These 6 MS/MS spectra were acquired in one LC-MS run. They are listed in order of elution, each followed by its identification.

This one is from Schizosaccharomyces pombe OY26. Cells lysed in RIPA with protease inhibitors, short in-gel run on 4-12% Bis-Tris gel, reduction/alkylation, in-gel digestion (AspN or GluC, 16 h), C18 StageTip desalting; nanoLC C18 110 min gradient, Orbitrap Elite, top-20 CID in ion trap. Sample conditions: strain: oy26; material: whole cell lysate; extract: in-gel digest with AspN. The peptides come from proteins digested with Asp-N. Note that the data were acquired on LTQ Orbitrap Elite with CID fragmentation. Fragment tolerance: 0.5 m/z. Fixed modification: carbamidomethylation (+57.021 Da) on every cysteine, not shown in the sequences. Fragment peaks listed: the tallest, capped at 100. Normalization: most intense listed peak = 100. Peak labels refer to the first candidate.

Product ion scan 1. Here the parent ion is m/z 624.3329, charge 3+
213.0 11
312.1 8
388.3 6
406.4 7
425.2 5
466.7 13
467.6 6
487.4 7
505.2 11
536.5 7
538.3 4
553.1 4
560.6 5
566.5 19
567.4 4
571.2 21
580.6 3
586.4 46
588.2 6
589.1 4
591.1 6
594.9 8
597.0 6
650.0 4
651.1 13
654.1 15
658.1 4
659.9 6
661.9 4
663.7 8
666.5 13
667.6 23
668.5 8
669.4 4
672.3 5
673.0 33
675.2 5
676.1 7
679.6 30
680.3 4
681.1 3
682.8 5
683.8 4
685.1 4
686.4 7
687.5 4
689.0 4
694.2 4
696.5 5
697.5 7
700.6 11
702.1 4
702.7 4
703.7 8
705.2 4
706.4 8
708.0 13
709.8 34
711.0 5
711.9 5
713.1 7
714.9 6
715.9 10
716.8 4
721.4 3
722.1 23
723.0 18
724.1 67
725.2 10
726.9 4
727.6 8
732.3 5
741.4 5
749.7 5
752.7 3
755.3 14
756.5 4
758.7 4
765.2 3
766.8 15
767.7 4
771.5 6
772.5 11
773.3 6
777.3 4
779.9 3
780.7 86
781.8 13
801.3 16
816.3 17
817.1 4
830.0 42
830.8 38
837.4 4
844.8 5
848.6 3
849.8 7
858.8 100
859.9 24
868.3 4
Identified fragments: 213.0 [y2]; 312.1 [y3]; 425.2 [y4]; 538.3 [y5]; 586.4 [y17^3+]; 667.6 [b13^2+]; 724.1 [b14^2+]; 780.7 [b15^2+]; 830.0 [b16^2+]; 858.8 [b17^2+]
Peptide call: DRGALGRSSGNYVIIVGH
How sure: 99%
PTMs: none | Molecular formula: C80H131N27O25 | Precursor error: -2.2 ppm | Cleavages seen: 6 of 17 | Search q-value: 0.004 | Organism: Schizosaccharomyces pombe | Measured neutral mass: 1869.977 Da

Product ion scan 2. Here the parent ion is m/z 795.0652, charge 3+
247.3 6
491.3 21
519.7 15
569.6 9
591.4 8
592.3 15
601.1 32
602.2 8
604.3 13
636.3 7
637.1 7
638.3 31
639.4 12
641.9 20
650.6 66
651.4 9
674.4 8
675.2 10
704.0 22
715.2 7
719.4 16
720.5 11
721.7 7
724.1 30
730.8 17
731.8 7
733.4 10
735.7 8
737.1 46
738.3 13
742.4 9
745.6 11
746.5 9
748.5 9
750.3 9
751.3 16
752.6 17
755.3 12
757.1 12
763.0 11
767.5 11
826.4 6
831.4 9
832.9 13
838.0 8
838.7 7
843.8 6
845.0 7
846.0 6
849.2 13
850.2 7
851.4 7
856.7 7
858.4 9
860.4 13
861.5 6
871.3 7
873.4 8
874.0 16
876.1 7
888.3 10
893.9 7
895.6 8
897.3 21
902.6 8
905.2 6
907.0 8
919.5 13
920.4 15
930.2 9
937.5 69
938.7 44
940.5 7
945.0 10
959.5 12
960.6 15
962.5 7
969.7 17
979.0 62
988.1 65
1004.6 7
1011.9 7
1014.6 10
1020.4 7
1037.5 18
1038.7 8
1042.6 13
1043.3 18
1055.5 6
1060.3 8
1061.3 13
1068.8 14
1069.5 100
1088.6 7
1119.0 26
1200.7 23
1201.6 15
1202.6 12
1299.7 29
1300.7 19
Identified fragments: 247.3 [y2]; 491.3 [y4-H2O]; 591.4 [b5]; 638.3 [y5]; 675.2 [y11^2+]; 719.4 [b6]; 724.1 [y12^2+]; 757.1 [y19^3+]; 767.5 [b13^2+]; 832.9 [y14^2+]; 873.4 [b15^2+]; 897.3 [y15^2+]; 919.5 [b8-H2O]; 920.4 [b8-NH3]; 937.5 [b8]; 1042.6 [y17^2+]; 1060.3 [b18-H2O^2+]; 1069.5 [b18^2+]; 1088.6 [y9-H2O]; 1119.0 [b19^2+]
Peptide call: DAIKYQAFPNEKKPDEVYVE
How sure: 99%
PTMs: none | Molecular formula: C109H163N25O35 | Precursor error: -0.2 ppm | Cleavages seen: 10 of 19 | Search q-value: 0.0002 | Organism: Schizosaccharomyces pombe | Measured neutral mass: 2382.174 Da

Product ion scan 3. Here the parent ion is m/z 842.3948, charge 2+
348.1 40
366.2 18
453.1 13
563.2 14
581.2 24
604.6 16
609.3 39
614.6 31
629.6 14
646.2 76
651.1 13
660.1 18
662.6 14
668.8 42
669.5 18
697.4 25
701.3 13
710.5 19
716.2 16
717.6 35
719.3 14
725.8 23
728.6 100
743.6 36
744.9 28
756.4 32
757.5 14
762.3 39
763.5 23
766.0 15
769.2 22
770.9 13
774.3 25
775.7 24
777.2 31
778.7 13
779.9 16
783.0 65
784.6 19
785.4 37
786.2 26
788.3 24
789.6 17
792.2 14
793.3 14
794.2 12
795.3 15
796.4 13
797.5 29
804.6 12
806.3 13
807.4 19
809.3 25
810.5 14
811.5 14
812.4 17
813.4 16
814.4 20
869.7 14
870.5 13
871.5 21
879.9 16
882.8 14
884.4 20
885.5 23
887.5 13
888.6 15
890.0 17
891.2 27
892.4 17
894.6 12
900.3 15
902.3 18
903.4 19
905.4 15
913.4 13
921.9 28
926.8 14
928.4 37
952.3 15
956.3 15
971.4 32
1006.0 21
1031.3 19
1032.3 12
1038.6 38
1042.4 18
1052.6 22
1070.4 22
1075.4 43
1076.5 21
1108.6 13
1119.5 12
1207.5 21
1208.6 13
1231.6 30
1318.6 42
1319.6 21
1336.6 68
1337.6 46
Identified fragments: 348.1 [y3]; 366.2 [b3]; 453.1 [b4]; 609.3 [b6]; 668.8 [b13^2+]; 717.6 [b14^2+]; 728.6 [y14^2+]; 756.4 [b7]; 757.5 [b7 M+1]; 783.0 [b15^2+]; 814.4 [y7]; 871.5 [y8]; 928.4 [y9]; 971.4 [b10]; 1052.6 [b11-H2O]; 1075.4 [y10]; 1076.5 [y10 M+1]; 1207.5 [b12]; 1208.6 [b12 M+1]; 1231.6 [y12]; 1318.6 [y13]; 1319.6 [y13 M+1]; 1336.6 [b13]; 1337.6 [b13 M+1]
Peptide call: DLHSGVFGGTVHEPMT
How sure: 99%
PTMs: none | Molecular formula: C73H110N20O24S | Precursor error: +1.7 ppm | Cleavages seen: 12 of 15 | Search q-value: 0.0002 | Organism: Schizosaccharomyces pombe | Measured neutral mass: 1682.775 Da

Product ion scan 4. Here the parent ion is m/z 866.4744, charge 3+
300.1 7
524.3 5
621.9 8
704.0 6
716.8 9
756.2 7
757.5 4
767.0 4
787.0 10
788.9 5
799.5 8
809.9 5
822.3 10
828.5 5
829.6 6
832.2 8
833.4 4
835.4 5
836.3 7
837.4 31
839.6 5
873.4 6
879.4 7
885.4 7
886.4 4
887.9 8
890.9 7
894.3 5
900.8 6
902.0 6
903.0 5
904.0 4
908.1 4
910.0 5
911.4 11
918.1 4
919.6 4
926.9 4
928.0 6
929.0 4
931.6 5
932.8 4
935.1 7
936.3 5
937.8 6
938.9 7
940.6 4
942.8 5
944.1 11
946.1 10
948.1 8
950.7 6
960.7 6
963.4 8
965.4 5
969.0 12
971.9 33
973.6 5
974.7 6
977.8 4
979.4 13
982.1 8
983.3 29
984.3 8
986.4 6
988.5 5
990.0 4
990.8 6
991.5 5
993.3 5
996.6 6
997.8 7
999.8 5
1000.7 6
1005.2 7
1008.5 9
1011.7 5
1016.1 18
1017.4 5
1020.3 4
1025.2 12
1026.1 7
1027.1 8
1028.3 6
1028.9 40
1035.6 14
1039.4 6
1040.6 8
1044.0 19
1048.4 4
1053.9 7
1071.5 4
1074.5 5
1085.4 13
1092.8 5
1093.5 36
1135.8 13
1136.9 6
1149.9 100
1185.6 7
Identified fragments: 971.9 [y17^2+]; 1028.9 [y18^2+]; 1044.0 [b18^2+]; 1085.4 [y19^2+]; 1093.5 [b19^2+]; 1135.8 [y20^2+]; 1149.9 [b20^2+]
Peptide call: DIVTINPCPDIKYAERISVLPLA
How sure: 90%
PTMs: only the fixed ones | Molecular formula: C117H193N29O35S | Precursor error: +3.0 ppm | Cleavages seen: 7 of 22 | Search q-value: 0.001 | Organism: Schizosaccharomyces pombe | Measured neutral mass: 2596.401 Da

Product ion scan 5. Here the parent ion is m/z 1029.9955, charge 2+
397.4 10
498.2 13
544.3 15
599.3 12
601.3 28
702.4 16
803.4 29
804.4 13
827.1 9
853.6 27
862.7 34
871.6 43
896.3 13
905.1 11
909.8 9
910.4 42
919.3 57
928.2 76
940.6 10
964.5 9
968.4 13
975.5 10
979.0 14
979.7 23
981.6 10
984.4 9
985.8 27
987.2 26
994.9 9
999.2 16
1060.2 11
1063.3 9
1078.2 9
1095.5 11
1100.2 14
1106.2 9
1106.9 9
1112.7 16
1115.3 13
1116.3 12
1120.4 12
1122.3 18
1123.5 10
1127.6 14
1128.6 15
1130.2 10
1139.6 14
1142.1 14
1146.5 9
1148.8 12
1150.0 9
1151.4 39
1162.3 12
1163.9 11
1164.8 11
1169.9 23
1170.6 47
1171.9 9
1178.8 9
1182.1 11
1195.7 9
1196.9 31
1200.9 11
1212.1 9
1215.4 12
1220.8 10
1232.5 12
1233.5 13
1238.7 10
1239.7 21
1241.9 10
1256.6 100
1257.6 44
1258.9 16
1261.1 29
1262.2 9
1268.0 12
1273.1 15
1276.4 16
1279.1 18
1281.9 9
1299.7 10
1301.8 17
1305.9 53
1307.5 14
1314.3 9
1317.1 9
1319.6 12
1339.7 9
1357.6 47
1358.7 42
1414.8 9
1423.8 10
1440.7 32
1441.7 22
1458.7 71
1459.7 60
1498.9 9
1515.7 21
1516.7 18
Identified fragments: 544.3 [y4]; 599.3 [a6]; 601.3 [y5]; 702.4 [y6]; 803.4 [y7]; 804.4 [y7 M+1]; 871.6 [b16^2+]; 928.2 [b17^2+]; 964.5 [b9]; 1095.5 [y9]; 1127.6 [b10]; 1232.5 [y10]; 1238.7 [b11-H2O]; 1256.6 [b11]; 1257.6 [b11 M+1]; 1319.6 [y11]; 1357.6 [b12]; 1358.7 [b12 M+1]; 1440.7 [b13-H2O]; 1458.7 [b13]; 1459.7 [b13 M+1]; 1515.7 [b14]; 1516.7 [b14 M+1]
Peptide call: DNVANLLSHYETTGPEIW
How sure: 99%
PTMs: none | Molecular formula: C92H135N23O31 | Precursor error: +3.4 ppm | Cleavages seen: 10 of 17 | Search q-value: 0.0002 | Organism: Schizosaccharomyces pombe | Measured neutral mass: 2057.976 Da

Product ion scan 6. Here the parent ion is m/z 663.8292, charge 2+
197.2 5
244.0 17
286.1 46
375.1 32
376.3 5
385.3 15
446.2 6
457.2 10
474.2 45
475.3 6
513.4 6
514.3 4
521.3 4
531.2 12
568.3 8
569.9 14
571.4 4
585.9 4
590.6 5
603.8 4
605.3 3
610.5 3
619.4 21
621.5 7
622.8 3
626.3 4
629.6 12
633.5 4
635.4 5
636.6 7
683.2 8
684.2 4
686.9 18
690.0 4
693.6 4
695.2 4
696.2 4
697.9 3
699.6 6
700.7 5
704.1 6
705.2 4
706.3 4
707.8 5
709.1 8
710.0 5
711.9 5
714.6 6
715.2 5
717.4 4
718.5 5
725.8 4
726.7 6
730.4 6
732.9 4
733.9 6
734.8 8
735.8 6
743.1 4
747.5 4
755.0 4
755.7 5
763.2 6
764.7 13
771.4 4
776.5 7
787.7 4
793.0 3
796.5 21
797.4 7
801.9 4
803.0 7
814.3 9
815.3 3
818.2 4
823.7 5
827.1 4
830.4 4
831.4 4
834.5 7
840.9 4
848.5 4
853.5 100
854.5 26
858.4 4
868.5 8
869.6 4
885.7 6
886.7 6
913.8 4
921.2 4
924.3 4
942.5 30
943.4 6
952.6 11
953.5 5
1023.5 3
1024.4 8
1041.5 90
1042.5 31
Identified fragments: 244.0 [b2]; 286.1 [y3]; 375.1 [b3]; 376.3 [b3 M+1]; 385.3 [y4]; 446.2 [a4]; 457.2 [b4-NH3]; 474.2 [b4]; 475.3 [b4 M+1]; 513.4 [y5]; 531.2 [b5]; 796.5 [y7]; 814.3 [b7]; 815.3 [b7 M+1]; 853.5 [y8]; 854.5 [y8 M+1]; 942.5 [b8]; 943.4 [b8 M+1]; 952.6 [y9]; 953.5 [y9 M+1]; 1023.5 [b9-H2O]; 1024.4 [b9-NH3]; 1041.5 [b9]; 1042.5 [b9 M+1]
Peptide call: DQMVGPWQVPVA
How sure: 99%
PTMs: none | Molecular formula: C60H91N15O17S | Precursor error: +0.0 ppm | Cleavages seen: 7 of 11 | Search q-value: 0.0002 | Organism: Schizosaccharomyces pombe | Measured neutral mass: 1325.644 Da